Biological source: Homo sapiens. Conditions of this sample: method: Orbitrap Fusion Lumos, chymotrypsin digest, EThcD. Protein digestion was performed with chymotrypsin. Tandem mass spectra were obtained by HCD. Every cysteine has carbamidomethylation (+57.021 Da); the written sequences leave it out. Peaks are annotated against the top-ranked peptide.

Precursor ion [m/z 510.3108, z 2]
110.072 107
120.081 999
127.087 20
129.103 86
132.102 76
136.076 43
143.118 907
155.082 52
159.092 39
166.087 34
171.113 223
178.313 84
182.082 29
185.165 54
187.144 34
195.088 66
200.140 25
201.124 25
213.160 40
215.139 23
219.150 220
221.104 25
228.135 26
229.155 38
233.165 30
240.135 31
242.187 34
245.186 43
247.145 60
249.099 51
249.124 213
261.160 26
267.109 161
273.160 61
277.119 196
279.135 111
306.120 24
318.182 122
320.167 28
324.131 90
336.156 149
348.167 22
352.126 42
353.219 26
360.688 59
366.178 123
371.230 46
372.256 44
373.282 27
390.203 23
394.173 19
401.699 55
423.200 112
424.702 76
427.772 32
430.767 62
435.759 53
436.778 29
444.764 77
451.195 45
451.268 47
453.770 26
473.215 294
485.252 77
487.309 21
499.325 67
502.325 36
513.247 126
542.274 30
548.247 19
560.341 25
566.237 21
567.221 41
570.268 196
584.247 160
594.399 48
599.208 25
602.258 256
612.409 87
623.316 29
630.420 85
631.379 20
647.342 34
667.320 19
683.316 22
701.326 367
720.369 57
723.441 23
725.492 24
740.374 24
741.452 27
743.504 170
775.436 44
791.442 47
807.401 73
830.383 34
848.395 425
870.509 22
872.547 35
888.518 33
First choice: unknown
Observed mass: 1018.607 Da